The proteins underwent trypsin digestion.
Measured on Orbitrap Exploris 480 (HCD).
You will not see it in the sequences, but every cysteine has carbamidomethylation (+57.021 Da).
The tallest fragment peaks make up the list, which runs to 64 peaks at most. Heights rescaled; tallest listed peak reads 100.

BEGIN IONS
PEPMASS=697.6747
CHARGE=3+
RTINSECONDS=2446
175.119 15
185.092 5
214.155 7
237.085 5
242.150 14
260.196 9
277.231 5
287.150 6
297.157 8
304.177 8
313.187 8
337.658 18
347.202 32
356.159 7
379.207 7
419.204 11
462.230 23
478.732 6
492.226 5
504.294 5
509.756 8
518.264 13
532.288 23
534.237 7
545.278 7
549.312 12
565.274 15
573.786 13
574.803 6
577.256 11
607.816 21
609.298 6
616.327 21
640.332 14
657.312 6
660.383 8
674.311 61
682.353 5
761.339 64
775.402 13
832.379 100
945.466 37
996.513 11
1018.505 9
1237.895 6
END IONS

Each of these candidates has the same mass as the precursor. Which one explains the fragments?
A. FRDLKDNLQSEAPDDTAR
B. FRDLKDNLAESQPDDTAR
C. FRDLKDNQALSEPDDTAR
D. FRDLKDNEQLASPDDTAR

D; FRDLKDNEQLASPDDTAR. Count of matched b and y ions: 11 for A, 11 for B, 11 for C and 17 for D.

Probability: 99%
Fragment matches: 832.379 y8, 761.339 y7, 674.311 y6, 945.466 y9, 347.202 y3, 532.288 b4, 462.230 y4, 337.658 y6²⁺, 565.274 b9-NH3²⁺, 175.119 y1, 242.150 QL internal, 573.786 b9²⁺, 775.402 b6, 577.256 y5, 419.204 b3, 1018.505 b8, 660.383 b5, 509.756 b8²⁺, 313.187 QLA internal, 304.177 b2, 214.155 QL-CO internal, 379.207 b6-H2O²⁺, 287.150 b2-NH3, 504.294 a4, 185.092 SP internal